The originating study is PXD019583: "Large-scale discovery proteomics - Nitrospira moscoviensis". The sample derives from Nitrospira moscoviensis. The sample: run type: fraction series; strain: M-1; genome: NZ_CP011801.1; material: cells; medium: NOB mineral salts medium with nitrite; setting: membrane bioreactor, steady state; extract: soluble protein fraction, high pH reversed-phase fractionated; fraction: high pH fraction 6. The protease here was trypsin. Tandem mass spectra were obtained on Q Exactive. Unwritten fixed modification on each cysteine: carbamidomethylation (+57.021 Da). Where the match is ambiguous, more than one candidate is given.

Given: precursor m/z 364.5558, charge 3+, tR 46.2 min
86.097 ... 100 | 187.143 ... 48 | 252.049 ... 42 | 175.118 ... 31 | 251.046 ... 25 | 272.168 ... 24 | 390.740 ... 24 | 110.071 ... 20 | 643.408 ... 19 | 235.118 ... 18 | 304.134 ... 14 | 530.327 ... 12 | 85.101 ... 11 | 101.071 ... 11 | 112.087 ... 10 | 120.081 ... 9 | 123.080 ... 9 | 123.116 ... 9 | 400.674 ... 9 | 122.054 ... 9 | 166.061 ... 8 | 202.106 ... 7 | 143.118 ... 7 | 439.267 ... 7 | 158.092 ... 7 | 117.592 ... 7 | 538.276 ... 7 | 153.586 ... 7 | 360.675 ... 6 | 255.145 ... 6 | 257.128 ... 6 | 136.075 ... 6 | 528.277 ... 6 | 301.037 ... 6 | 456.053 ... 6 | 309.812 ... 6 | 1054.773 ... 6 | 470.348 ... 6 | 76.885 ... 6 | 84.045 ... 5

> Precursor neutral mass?
1090.646 Da, where the mass equals 3 times (m/z − 1.00728).

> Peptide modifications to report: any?
No, there is none to report.

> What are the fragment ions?
175.118 y1 +R, 530.327 y4 +EII, 643.408 y5 +L, 390.740 y6 2+ +H, 439.267 y7 2+ +P, 158.092 y1-NH3, 187.143 a2, 235.118 internal PH, 84.045 imm(E-H2O), 86.097 imm(L/I), 110.071 imm(H), 112.087 imm(R-NH3)

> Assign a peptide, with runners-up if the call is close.
- TIPHLEIIR	high, 99%

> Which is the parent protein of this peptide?
L-lysine 2,3-aminomutase (kamA, A0A0K2GHN2), residues 167 to 175.

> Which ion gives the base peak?
m/z 86.097 is labelled imm(L/I), which refers to the immonium ion of leucine or isoleucine.

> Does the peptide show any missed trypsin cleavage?
None.

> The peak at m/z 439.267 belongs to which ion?
What appears at m/z 439.267 is y7 2+, namely the last 7 residues (PHLEIIR), charge 2+.